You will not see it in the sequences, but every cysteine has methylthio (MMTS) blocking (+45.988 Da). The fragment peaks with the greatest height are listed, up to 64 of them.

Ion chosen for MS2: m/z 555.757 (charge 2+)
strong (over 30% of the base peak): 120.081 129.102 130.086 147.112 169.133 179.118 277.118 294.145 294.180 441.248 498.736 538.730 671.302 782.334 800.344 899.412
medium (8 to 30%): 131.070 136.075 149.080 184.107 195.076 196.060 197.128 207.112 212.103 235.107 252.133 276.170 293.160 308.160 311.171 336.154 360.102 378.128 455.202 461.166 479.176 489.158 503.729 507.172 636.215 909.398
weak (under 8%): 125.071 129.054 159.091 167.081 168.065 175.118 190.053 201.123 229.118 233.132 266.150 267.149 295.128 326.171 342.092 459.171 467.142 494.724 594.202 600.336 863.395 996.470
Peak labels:
| m/z | ion |
|---|---|
| 147.112 | y1+ +K |
| 294.180 | y2+ +F |
| 441.248 | y3+ +F |
| 671.302 | y5+ +DD |
| 336.154 | y5++ |
| 800.344 | y6+ +E |
| 899.412 | y7+ +V |
| 996.470 | y8+ +P |
| 498.736 | y8++ |
| 212.103 | b2+ +NP |
| 311.171 | b3+ +V |
| 129.102 | y1-H2O+ |
| 130.086 | y1-NH3+ |
| 276.170 | y2-H2O+ |
| 782.334 | y6-H2O+ |
| 195.076 | b2-NH3+ |
| 293.160 | b3-H2O+ |
| 294.145 | b3-NH3+ |
| 184.107 | a2+ |
| 169.133 | internal PV-CO |
| 197.128 | internal PV |
| 201.123 | internal VE-CO |
| 229.118 | internal VE |
| 308.160 | internal PVE-H2O |
| 326.171 | internal PVE |
| 342.092 | internal EDD-H2O |
| 360.102 | internal EDD |
| 378.128 | internal DDF |
| 459.171 | internal VEDD |
| 507.172 | internal EDDF |
| 120.081 | imm(F) |
Putative IDs: {"NPVEDDFFK": "99%"}
Mods: none | Chemical formula: C51H71N11O17 | Calculated mass: 1109.5029 Da | Bond coverage: 7 of 8 | Species: Marchantia polymorpha | Neutral mass: 1109.499 Da | Residues the ladder does not order: none

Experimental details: Species: Marchantia polymorpha. Proteins were proteolysed with trypsin. Instrument: Orbitrap Exploris 480 (fragmentation by HCD).